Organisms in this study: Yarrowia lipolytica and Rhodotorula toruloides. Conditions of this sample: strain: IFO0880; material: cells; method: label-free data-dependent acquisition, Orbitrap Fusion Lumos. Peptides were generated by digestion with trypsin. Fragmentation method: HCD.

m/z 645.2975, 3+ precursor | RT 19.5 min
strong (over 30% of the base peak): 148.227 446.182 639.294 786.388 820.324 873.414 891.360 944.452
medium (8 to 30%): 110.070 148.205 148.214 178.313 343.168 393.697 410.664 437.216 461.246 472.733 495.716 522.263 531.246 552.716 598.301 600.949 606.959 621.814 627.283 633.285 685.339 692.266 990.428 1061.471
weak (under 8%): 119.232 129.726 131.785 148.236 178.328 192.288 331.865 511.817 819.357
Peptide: DRSSMDGAAVASTSHSQAR
Match confidence: confident, 99%
Formula: C74H124N28O31S; Order taken from the database: R2-D6, G7-A8, S16-R19
Identified fragments: {"H immonium": 110.07, "y6 2+": 343.17, "y7 2+": 393.70, "b8 2+": 410.66, "y8 2+": 437.22, "b9 2+": 446.18, "y4": 461.25, "y9 2+": 472.73, "b10 2+": 495.72, "y10 2+": 522.26, "b11 2+": 531.25, "y5": 598.30, "y18 3+": 606.96, "y13 2+": 621.81, "p-H2O 3+": 639.29, "y6": 685.34, "b6": 692.27, "y7": 786.39, "b8": 820.32, "y8": 873.41, "b9": 891.36, "y9": 944.45, "b10": 990.43, "b11": 1061.47}